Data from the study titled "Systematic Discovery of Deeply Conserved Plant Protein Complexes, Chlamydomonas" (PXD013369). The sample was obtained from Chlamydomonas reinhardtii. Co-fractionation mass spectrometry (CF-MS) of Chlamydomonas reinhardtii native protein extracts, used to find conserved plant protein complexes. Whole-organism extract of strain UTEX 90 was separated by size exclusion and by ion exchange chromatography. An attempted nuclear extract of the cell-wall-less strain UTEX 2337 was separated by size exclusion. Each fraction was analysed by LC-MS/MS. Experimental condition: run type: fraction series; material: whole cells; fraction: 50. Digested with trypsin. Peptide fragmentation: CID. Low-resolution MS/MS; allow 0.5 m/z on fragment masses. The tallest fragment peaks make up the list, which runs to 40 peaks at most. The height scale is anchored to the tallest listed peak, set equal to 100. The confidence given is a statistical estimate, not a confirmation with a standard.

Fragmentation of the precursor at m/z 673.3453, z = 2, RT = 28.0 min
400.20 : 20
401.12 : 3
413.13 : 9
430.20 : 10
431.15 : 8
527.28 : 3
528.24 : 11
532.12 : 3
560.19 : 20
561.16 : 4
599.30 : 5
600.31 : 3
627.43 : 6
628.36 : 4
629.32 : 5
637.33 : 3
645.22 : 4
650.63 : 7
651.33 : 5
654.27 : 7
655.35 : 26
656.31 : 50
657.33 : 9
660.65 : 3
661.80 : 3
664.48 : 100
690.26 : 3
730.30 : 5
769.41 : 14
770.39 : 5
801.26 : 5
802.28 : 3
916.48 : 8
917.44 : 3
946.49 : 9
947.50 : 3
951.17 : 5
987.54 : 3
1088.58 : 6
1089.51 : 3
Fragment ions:
- y3 +PQR, 400.20
- y4 +Q, 528.24
- y5 +A, 599.30
- y6 +G, 656.31
- y7 +I, 769.41
- y8 +F, 916.48
- y9 +A, 987.54
- y10 +T, 1088.58
- b4, 430.20
- b6 +FI, 690.26
- b9 +GAQ, 946.49
- b4-NH3, 413.13
- b5-NH3, 560.19
- b7-NH3, 730.30
- b8-NH3, 801.26
- precursor-H2O²⁺, 664.48
- y3+i, 401.12
- b5-NH3+i, 561.16
- y6+i, 657.33
- y7+i, 770.39
- b8-NH3+i, 802.28
- y8+i, 917.44
- b9+i, 947.50
- y10+i, 1089.51
Rank 1: QETAFIGAQPQR
Confidence: 99%
Molecular formula: C58H92N18O19 | Bonds covered: 8 of 11 | From protein: Uncharacterized protein (CHLRE_07g324000v5, A0A2K3DJ82) | Observed mass: 1344.676 Da | Stretches of unproven order: Q1-E2, P10-R12